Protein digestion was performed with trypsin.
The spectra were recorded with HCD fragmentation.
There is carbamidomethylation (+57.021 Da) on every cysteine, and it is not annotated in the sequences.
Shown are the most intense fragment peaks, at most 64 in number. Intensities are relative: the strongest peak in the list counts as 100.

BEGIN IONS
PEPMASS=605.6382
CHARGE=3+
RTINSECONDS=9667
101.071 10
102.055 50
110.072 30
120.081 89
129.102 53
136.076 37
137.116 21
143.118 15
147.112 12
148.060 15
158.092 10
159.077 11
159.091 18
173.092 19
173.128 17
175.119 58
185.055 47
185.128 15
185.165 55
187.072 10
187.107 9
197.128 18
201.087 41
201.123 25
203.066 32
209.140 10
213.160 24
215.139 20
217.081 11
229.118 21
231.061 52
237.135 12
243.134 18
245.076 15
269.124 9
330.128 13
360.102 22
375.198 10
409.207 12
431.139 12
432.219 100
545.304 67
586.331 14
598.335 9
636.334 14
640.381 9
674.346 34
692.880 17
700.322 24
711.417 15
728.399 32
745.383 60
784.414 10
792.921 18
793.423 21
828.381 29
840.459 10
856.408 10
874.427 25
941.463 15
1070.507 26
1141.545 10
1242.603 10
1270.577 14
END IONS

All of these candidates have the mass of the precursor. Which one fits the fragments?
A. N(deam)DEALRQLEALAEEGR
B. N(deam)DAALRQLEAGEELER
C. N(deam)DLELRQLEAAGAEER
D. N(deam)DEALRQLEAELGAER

N(deam)DEALRQLEAELGAER, candidate D. Match counts for b and y ions: 16 for A, 3 for B, 3 for C and 20 for D.

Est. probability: 99%
Labelled peaks:
432.219	y4
545.304	y5
745.383	y7
175.119	y1
231.061	b2
102.055	imm E
201.087	int(EA)
674.346	y6
203.066	a2
728.399	y13^2
828.381	b7
1070.507	b9
874.427	y8
700.322	b6
360.102	b3
793.423	y14^2 13C
215.139	int(LE-CO)
173.092	int(EA-CO)
243.134	int(LE)
792.921	y14^2
692.880	y12^2
941.463	b8
185.128	int(AL)
245.076	int(DE)
636.334	y11^2
1270.577	b11
330.128	int(EAE)
431.139	b4
217.081	int(DE-CO)
158.092	y1-NH3
1141.545	b10
375.198	y3
101.071	imm Q
856.408	y8-H2O
784.414	y14-NH3^2